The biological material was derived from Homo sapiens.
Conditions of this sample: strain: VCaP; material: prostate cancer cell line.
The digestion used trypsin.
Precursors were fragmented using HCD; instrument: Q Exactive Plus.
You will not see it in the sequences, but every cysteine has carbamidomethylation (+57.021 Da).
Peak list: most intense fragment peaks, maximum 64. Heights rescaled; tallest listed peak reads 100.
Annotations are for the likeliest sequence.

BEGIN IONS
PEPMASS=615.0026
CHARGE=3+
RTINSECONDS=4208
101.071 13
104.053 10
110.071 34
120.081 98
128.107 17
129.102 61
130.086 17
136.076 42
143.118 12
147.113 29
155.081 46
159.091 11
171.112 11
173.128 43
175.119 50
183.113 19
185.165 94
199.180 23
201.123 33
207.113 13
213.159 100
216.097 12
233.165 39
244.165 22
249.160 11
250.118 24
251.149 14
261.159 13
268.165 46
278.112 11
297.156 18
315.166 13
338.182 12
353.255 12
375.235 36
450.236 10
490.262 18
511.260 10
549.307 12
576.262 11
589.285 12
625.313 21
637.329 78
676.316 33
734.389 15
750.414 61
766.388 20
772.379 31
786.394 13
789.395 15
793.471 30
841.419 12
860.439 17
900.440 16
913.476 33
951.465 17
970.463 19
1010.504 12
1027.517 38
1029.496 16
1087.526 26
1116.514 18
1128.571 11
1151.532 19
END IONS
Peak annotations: 175.12 y1 +R, 338.18 y2 +Y, 589.29 y4 +NH, 676.32 y5 +S, 789.40 y6 +L, 860.44 y7 +A, 1151.53 y10 +GSM[Oxidation], 576.26 y10^2+, 766.39 y14^2+, 511.26 y14^3+, 213.16 b2 +LV, 772.38 y6-17, 1087.53 y10-64, 734.39 y14-64^2+, 185.17 a2, 268.17 internal PGL, 297.16 internal LSN-18, 315.17 internal LSN, 104.05 immonium M, 110.07 immonium H, 136.08 immonium Y
Top candidate: LVVPGLLGSM[Oxidation]ALSNHYR (prob. 99%)
Molecular formula: C82H135N23O23S | Calculated monoisotopic mass: 1841.9822 Da | Bonds covered: 9 of 16 | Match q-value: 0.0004 | Protein match: F-box only protein 3 (FBXO3, Q9UK99) | Species: Homo sapiens | Observed mass: 1841.986 Da | Order taken from the database: L1-V2, P4-L7, G8-M10, N14-H15